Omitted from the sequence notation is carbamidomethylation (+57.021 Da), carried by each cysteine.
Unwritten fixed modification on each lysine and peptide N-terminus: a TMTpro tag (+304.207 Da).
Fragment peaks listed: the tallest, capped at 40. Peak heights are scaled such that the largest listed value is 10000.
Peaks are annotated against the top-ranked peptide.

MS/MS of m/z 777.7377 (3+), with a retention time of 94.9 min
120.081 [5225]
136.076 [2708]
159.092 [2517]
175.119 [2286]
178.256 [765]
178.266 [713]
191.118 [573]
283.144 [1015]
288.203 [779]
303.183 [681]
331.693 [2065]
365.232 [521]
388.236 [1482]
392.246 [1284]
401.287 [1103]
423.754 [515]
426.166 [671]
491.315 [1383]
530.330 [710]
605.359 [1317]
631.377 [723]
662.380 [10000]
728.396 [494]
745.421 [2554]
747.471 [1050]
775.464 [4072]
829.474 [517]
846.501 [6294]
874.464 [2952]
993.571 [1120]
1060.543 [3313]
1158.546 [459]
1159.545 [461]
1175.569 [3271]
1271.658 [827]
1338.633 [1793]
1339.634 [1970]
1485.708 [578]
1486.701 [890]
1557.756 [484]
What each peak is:
mz,ion
175.119,y1 +R
288.203,y2 +I
401.287,y3 +L
530.330,y4 +E
631.377,y5 +T
745.421,y6 +N
874.464,y7 +E
1060.543,y8 +W
1175.569,y9 +D
1338.633,y10 +Y
1485.708,y11 +F
392.246,b1 +S
491.315,b2 +V
605.359,b3 +N
662.380,b4 +G
775.464,b5 +L
846.501,b6 +A
993.571,b7 +F
1271.658,b9 +YD
728.396,y6-NH3
1158.546,y9-NH3
829.474,b6-NH3
747.471,a5
426.166,int(FYD)
120.081,imm(F)
136.076,imm(Y)
159.092,imm(W)
1159.545,y9-NH3 isotope
1339.634,y10 isotope
1486.701,y11 isotope
Best match: SVNGLAFYDWENTELIR
How sure: confident, 99%
Mods: only the fixed ones | Molecular formula: C100[13C]7H160N24[15N]2O32 | Error: +1.9 ppm | Matched intensity: 88% | Organism: Mus musculus | Observed mass: 2330.191 Da | Order not shown by the fragments: none

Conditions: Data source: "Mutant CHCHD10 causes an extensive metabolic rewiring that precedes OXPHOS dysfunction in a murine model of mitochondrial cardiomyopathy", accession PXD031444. Sample source (organism): Mus musculus. Sample conditions: material: heart. Peptides were generated by digestion with trypsin. Measured on Orbitrap Fusion Lumos (HCD).